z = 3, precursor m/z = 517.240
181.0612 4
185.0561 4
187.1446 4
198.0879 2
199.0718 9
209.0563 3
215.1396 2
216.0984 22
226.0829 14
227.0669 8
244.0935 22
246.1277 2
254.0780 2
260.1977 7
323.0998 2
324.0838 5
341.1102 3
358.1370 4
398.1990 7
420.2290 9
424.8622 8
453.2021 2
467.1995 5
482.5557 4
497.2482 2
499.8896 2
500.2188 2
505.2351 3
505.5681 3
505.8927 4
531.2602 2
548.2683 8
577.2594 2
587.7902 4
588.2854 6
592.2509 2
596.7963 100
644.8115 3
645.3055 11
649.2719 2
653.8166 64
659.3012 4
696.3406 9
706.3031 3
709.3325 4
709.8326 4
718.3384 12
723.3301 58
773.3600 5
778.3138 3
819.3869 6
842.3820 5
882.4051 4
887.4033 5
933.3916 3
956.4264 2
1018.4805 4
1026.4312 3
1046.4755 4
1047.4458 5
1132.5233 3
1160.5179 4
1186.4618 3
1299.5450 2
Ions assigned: y2 +LK = 260.1977 | y3 +C[Carbamidomethyl] = 420.2290 | y5 +FE = 696.3406 | y7 +GE = 882.4051 | y9++ +GR = 548.2683 | y10++ +P = 596.7963 | y10+++ = 398.1990 | y11++ +N = 653.8166 | y12++ +E = 718.3384 | b2 +NE = 244.0935 | b3 +N = 358.1370 | y4-H2O = 531.2602 | y10-H2O++ = 587.7902 | y10-NH3++ = 588.2854 | y11-H2O++ = 644.8115 | y11-NH3++ = 645.3055 | y12-H2O++ = 709.3325 | b2-H2O = 226.0829 | b2-NH3 = 227.0669 | b3-NH3 = 341.1102 | a2 = 216.0984 | PGRGE internal = 497.2482 | y12-H2O++ M+1 = 709.8326
Sequence: NENPGRGEFEC[Carbamidomethyl]LK, 99%
Mods: carbamidomethylation on C11; Calculated monoisotopic mass: 1548.6991 Da; Bond coverage: 8 of 12; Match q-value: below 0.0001; Protein: NADH-ubiquinone oxidoreductase (CTHT_0010950, G0S0R3); Residues: 59-71; Organism: Chaetomium thermophilum

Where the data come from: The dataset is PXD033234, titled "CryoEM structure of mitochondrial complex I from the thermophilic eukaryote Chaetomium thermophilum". Organism(s): Thermochaetoides thermophila. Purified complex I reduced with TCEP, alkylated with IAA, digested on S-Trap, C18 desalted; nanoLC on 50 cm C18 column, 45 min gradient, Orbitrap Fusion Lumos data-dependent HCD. Digest: trypsin. Acquired on Orbitrap Fusion Lumos with HCD.